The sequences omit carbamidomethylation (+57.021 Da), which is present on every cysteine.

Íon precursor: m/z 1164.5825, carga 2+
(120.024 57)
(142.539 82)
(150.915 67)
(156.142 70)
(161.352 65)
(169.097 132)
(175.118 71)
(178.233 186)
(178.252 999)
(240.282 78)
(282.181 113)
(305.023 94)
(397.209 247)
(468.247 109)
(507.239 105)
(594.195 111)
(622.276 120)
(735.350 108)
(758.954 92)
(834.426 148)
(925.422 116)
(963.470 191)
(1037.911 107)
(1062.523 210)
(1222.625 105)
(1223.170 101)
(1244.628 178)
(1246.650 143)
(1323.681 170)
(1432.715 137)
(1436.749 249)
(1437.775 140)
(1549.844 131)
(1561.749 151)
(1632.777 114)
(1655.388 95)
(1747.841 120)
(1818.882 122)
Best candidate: IDPALADAEGEAIVEVLDSEGSK [99%]
Theoretical neutral mass: 2327.1380 Da; Precursor mass error: +5.3 ppm; Intensity explained: 38%; Backbone bonds with an ion: 13 of 22; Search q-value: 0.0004; Protein: Copper amine oxidase-like protein (Moth_2343, Q2RG10); Protein's organism: Moorella thermoacetica; Neutral mass: 2327.150 Da; Residues the ladder does not order: I1-A4, G10-E11, A12-I13, S19-K23
Matched peaks: 282.181 [PAL internal] | 397.209 [b4] | 468.247 [PALAD internal] | 507.239 [y5] | 622.276 [y6] | 735.350 [y7] | 834.426 [y8] | 963.470 [y9] | 1062.523 [y10] | 1246.650 [y12] | 1432.715 [y14] | 1561.749 [y15] | 1632.777 [y16] | 1747.841 [y17] | 1818.882 [y18]

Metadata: In terms of species, the sample is from Moorella thermoacetica ATCC 39073. The sample: strain: ATCC 39073. Proteins were proteolysed with trypsin. MS2 spectra: HCD, acquired on Orbitrap Fusion Lumos.